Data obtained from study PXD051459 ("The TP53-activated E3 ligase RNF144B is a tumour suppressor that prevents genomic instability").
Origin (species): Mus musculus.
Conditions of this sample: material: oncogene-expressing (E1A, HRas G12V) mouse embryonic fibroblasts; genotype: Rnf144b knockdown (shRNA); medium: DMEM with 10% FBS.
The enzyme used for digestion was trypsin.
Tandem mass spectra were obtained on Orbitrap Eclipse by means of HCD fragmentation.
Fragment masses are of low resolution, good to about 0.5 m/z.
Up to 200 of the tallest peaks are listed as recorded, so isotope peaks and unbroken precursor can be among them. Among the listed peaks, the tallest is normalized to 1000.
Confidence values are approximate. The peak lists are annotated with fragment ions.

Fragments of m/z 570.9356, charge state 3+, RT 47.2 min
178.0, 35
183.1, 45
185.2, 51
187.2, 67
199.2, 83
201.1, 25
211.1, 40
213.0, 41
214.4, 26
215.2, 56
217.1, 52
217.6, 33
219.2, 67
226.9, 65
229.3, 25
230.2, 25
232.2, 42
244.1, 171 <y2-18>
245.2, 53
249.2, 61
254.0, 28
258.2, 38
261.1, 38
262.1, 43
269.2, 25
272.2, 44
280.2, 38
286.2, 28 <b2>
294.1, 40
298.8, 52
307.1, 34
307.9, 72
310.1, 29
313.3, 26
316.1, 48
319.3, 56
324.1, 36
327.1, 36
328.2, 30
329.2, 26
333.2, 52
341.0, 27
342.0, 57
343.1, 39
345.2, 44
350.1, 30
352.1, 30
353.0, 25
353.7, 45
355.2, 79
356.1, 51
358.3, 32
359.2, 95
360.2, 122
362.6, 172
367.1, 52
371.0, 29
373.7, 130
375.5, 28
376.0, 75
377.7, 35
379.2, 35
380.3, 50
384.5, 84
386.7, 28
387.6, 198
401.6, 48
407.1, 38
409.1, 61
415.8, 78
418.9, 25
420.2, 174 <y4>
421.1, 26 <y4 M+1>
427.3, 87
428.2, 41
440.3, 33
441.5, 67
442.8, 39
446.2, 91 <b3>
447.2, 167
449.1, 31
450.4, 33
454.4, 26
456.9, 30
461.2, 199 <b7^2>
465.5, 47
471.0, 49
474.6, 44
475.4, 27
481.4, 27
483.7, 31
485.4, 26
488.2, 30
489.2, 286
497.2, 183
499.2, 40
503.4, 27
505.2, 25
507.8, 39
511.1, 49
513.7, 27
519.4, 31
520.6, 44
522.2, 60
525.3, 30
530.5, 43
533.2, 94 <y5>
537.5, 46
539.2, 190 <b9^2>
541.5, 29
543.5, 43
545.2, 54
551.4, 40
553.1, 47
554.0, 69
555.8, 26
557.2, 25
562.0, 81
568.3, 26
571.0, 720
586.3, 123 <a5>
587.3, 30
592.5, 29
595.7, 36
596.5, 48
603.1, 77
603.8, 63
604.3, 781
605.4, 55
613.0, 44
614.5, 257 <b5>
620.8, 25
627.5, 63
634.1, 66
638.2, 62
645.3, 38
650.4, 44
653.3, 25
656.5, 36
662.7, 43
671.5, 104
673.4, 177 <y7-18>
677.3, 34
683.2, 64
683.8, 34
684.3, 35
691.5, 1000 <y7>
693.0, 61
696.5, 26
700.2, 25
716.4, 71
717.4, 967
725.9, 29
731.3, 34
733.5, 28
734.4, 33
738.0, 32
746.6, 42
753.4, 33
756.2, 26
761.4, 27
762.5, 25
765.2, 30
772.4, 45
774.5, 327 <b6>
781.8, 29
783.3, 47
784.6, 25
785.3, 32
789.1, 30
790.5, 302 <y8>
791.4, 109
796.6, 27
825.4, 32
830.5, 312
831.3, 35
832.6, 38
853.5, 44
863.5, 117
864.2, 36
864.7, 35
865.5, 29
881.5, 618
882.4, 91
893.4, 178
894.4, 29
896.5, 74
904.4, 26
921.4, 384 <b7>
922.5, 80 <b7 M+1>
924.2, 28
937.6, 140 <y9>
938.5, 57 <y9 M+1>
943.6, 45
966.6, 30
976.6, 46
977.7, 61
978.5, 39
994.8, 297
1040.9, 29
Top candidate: ERC(cam)PAC(cam)FVGTITGDK
Conf.: 0.99
Explained intensity: 24%
Backbone bonds with an ion: 9 of 14
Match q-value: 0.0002
Species: Mus musculus
Neutral mass: 1709.785 Da